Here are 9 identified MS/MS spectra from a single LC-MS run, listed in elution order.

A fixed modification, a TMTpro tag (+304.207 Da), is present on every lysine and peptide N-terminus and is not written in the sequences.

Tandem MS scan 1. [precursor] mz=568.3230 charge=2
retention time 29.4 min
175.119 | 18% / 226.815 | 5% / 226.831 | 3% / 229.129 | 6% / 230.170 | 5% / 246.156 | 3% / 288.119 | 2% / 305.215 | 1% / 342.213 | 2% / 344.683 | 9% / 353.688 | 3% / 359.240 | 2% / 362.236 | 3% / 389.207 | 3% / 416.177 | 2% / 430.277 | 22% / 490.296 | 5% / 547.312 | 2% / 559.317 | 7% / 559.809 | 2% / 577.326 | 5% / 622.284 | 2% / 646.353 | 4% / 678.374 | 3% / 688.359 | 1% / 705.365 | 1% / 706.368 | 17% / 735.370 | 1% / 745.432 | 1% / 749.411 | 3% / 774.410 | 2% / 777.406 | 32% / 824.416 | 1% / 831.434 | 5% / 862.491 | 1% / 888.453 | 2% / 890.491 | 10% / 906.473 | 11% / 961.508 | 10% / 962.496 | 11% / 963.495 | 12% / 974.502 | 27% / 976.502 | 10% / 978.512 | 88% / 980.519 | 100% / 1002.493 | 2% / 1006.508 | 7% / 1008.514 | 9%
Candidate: GQSEAIAR [0.99]
Chemical formula: C41[13C]7H83N13[15N]2O16
Calculated mass: 1134.6318 Da
Bonds covered: 7 of 7
Neutral mass: 1134.631 Da
Peak identities: {"y1": 175.12, "y2": 246.16, "y3": 359.24, "y4": 430.28, "y5": 559.32, "y6": 646.35, "y7": 774.41, "b1": 362.24, "b2": 490.30, "b3": 577.33, "b4": 706.37, "b5": 777.41, "b6": 890.49, "y2-NH3": 229.13, "y3-NH3": 342.21, "b4-H2O": 688.36, "a4": 678.37, "a5": 749.41, "a6": 862.49, "prec-NH3++": 559.81, "internal SEA": 288.12, "internal QSEA": 416.18, "tag ion": 305.22}

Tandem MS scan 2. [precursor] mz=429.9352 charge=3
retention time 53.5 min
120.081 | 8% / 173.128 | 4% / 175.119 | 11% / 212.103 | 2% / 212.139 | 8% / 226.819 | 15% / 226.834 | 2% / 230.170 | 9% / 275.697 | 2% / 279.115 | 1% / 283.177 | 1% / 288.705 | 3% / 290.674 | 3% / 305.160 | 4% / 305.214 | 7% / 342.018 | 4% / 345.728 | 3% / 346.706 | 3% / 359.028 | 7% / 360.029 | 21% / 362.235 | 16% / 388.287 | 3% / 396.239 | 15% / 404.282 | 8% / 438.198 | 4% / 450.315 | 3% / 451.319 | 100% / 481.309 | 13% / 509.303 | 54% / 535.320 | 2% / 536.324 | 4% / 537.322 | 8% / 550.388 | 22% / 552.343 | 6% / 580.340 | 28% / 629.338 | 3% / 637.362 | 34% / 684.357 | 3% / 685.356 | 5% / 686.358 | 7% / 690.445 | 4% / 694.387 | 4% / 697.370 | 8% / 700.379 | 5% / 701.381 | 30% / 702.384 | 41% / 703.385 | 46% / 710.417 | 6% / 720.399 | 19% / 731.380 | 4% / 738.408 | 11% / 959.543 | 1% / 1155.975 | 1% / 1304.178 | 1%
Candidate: GFAGTVK [0.99]
Chemical formula: C47[13C]14H100N10[15N]4O15
Calculated mass: 1286.7844 Da
Bonds covered: 6 of 6
Neutral mass: 1286.784 Da
Peak identities: {"y1": 451.32, "y2": 550.39, "y2++": 275.70, "b1": 362.24, "b2": 509.30, "b3": 580.34, "b4": 637.36, "b5": 738.41, "y4-H2O": 690.45, "y4-H2O++": 345.73, "b5-H2O": 720.40, "a2": 481.31, "a3": 552.34, "a5": 710.42, "imm. F": 120.08, "tag ion": 305.21}

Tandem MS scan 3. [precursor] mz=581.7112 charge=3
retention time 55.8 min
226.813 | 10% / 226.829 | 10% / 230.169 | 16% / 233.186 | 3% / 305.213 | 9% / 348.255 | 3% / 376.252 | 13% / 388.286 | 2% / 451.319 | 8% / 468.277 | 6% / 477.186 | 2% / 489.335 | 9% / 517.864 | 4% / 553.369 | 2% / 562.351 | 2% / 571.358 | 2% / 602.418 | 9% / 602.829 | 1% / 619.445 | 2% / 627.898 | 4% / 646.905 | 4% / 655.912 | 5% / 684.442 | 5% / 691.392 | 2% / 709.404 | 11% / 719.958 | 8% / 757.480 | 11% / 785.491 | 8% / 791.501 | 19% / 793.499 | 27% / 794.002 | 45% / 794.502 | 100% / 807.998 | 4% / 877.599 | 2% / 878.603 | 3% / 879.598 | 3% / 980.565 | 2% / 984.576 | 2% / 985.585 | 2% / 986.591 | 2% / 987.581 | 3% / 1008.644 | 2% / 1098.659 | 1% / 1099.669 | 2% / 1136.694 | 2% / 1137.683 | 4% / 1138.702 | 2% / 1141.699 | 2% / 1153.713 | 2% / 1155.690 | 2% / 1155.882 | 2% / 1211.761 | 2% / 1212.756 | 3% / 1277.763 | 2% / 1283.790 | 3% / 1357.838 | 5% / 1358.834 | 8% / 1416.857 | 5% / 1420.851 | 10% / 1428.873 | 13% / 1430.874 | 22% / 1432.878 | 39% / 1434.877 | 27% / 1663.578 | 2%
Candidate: ALLKEEK [0.90]
Chemical formula: C61[13C]21H142N12[15N]6O21
Calculated mass: 1742.1124 Da
Bonds covered: 5 of 6
Neutral mass: 1742.112 Da
Peak identities: {"y1": 451.32, "y3": 709.40, "y4": 1141.70, "y4++": 571.36, "y5++": 627.90, "y6++": 684.44, "b1": 376.25, "b2": 489.34, "b3": 602.42, "b4++": 517.86, "b6++": 646.91, "y2-H2O": 562.35, "y3-H2O": 691.39, "a1": 348.26, "tag ion": 305.21}

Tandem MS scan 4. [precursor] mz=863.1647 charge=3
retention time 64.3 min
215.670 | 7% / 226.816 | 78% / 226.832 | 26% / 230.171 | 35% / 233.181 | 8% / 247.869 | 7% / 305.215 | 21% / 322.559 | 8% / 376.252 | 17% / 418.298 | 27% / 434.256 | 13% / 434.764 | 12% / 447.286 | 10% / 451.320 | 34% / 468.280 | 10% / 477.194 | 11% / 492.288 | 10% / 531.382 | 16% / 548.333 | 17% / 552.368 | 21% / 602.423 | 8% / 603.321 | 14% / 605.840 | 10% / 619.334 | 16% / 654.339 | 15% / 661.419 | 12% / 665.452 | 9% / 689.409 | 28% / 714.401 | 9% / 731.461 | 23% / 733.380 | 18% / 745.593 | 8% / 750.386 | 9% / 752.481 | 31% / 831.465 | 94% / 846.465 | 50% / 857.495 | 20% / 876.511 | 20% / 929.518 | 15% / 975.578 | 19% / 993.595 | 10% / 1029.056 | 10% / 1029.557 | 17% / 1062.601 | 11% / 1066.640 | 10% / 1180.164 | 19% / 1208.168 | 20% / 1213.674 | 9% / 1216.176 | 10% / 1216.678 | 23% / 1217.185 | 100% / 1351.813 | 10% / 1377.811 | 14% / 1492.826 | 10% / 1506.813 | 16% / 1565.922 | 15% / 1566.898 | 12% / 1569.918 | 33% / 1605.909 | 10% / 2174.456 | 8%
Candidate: LLAEHNLDASAIKGTGVGGR [0.90]
Chemical formula: C100[13C]14H193N29[15N]4O34
Calculated mass: 2586.4739 Da
Bonds covered: 9 of 19
Neutral mass: 2586.472 Da
Peak identities: {"y7": 603.32, "y12": 1377.81, "y12++": 689.41, "y13": 1492.83, "y14": 1605.91, "y18++": 1029.06, "b1": 418.30, "b2": 531.38, "b3": 602.42, "b4": 731.46, "b5++": 434.76, "b8++": 605.84, "prec-NH3+++": 857.50, "tag ion": 305.22, "y18++ iso1": 1029.56}
Probable co-eluting peptide: AATITNVSLTK, 2+, precursor 864.03. Ions: b2 447.29, y1 451.32, b3 548.33, y2 552.37, b4 661.42, y3 665.45, y4 752.48, b6 876.51, b7 975.58, y7 1066.64, y10 1351.81

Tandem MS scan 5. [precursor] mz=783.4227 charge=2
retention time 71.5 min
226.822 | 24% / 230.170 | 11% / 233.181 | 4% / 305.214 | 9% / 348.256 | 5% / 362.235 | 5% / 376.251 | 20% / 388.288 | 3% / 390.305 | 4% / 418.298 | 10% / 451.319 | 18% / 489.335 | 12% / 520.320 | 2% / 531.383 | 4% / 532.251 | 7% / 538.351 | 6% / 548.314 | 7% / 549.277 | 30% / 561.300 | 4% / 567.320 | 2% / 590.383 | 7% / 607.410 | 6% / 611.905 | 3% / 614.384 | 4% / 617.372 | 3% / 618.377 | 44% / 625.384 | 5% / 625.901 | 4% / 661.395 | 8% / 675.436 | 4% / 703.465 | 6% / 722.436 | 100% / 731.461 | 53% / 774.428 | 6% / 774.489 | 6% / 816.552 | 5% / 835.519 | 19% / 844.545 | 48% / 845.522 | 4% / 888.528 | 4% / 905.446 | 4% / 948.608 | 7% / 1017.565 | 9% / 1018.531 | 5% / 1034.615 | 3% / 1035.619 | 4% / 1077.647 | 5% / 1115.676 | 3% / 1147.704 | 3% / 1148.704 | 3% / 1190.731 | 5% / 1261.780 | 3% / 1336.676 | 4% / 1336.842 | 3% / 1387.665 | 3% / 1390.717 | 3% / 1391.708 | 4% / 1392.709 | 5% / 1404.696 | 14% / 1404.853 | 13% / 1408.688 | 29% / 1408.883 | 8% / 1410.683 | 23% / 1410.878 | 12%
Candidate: GWLLNEPNYR [0.90]
Chemical formula: C66[13C]7H109N17[15N]2O19
Calculated mass: 1564.8323 Da
Bonds covered: 6 of 9
Neutral mass: 1564.831 Da
Peak identities: {"y4": 549.28, "y7": 905.45, "y8": 1018.53, "b1": 362.24, "b2": 548.31, "b3": 661.40, "b4": 774.49, "b5": 888.53, "b6": 1017.57, "y4-NH3": 532.25, "a2": 520.32, "tag ion": 305.21}

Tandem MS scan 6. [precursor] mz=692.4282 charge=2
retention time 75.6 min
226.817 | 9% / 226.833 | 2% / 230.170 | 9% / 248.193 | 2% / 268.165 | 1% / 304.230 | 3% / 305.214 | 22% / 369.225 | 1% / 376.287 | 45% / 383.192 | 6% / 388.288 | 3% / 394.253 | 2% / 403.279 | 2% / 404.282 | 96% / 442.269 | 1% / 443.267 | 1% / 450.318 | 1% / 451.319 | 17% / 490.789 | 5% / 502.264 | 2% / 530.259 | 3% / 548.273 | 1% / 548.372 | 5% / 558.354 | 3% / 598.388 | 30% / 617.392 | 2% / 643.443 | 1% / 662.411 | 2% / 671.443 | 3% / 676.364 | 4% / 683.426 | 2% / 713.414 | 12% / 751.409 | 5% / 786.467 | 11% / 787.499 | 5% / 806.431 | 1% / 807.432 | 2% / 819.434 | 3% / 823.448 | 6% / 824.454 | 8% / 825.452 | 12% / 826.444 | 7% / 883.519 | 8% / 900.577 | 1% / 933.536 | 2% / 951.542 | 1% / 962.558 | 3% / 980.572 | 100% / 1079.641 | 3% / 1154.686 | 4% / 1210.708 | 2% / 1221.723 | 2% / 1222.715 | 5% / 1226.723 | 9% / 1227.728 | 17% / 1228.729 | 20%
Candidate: VPGLDFK [0.99]
Chemical formula: C53[13C]14H108N10[15N]4O16
Calculated mass: 1382.8419 Da
Bonds covered: 6 of 6
Neutral mass: 1382.842 Da
Peak identities: {"y1": 451.32, "y2": 598.39, "y3": 713.41, "y5": 883.52, "y6": 980.57, "y6++": 490.79, "b1": 404.28, "b3": 558.35, "b4": 671.44, "b5": 786.47, "b6": 933.54, "y6-H2O": 962.56, "a1": 376.29, "a4": 643.44, "prec-H2O++": 683.43, "internal PGL": 268.17, "internal PGLD": 383.19, "internal PGLDF": 530.26, "tag ion": 305.21}
Probable co-eluting peptide: ALQLGIEASNINPK, 3+, precursor 692.75. Ions: y2 548.37, b3 617.39, y3 662.41, b5 787.50, b6 900.58

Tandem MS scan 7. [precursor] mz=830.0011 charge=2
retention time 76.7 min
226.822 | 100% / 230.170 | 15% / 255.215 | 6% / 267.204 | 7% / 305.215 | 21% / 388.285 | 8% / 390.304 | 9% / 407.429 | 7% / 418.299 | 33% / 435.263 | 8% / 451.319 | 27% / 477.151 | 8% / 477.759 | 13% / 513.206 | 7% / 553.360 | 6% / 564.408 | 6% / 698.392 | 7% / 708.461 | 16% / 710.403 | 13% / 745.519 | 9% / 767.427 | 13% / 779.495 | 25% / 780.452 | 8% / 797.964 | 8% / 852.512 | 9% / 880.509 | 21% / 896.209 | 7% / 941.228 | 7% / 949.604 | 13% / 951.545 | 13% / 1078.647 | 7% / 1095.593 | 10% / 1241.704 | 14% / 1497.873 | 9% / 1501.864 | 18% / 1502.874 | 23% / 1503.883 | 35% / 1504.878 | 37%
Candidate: LYEGLASGLK [0.99]
Chemical formula: C64[13C]14H129N13[15N]4O21
Calculated mass: 1657.9900 Da
Bonds covered: 8 of 9
Neutral mass: 1657.988 Da
Peak identities: {"y1": 451.32, "y2": 564.41, "y4": 708.46, "y5": 779.50, "y7": 949.60, "y8": 1078.65, "y9": 1241.70, "b1": 418.30, "b3": 710.40, "b4": 767.43, "b5": 880.51, "b6": 951.55, "b8": 1095.59, "a1": 390.30, "a2": 553.36, "a5": 852.51, "tag ion": 305.22}

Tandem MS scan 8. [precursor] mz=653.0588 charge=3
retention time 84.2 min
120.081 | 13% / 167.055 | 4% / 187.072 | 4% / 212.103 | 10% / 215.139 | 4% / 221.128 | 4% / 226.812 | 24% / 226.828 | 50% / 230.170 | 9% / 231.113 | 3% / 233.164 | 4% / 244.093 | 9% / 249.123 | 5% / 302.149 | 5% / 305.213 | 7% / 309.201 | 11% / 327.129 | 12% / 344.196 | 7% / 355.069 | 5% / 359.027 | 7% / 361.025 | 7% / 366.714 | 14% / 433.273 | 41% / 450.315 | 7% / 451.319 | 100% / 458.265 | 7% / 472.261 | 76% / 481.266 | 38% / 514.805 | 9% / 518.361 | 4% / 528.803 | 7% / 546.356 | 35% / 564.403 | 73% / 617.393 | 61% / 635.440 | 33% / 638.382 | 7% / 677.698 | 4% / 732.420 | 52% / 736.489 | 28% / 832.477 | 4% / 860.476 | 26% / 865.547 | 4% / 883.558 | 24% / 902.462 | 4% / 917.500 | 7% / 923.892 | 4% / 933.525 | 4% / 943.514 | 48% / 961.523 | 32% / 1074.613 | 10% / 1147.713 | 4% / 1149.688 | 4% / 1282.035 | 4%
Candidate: QLADQTIFTALK [0.99]
Chemical formula: C77[13C]14H151N17[15N]4O25
Calculated mass: 1956.1541 Da
Bonds covered: 11 of 11
Neutral mass: 1956.155 Da
Peak identities: {"y1": 451.32, "y2": 564.40, "y3": 635.44, "y4": 736.49, "y5": 883.56, "b1": 433.27, "b2": 546.36, "b3": 617.39, "b4": 732.42, "b5": 860.48, "b6": 961.52, "b7": 1074.61, "y5-H2O": 865.55, "b6-H2O": 943.51, "a2": 518.36, "a6": 933.53, "internal AD": 187.07, "internal TI": 215.14, "internal FT-CO": 221.13, "internal FT-H2O": 231.11, "internal DQ": 244.09, "internal FT": 249.12, "imm. F": 120.08, "tag ion": 305.21}

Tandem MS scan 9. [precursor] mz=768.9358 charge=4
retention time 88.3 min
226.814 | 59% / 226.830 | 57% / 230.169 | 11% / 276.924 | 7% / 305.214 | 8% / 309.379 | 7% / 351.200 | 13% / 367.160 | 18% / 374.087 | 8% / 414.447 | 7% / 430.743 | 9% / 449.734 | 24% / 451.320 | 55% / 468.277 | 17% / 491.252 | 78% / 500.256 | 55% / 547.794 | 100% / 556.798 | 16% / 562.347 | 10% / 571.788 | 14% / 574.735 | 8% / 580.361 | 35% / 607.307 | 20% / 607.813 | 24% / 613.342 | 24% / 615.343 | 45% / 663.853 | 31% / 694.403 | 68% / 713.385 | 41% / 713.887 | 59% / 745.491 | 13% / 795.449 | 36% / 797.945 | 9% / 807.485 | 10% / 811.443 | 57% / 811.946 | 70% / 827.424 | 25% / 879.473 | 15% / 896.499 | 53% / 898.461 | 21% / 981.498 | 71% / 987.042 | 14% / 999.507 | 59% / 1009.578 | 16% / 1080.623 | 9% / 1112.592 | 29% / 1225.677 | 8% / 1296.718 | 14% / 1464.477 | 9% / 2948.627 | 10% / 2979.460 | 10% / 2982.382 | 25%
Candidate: ENTQEVHAIVPVPIASYLLNEK [0.90]
Chemical formula: C127[13C]14H228N30[15N]4O41
Calculated mass: 3071.7152 Da
Bonds covered: 9 of 21
Neutral mass: 3071.714 Da
Peak identities: {"y1": 451.32, "y2": 580.36, "y3": 694.40, "y4": 807.49, "b7++": 571.79, "b8++": 607.31, "b9++": 663.85, "b10++": 713.39, "b12++": 811.44, "y2-H2O": 562.35, "b16-NH3++": 987.04, "tag ion": 305.21, "b8++ iso1": 607.81, "b10++ iso1": 713.89, "b12++ iso1": 811.95}

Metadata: Digestion of the proteins employed trypsin. What were the spectra measured on? Orbitrap Fusion Lumos.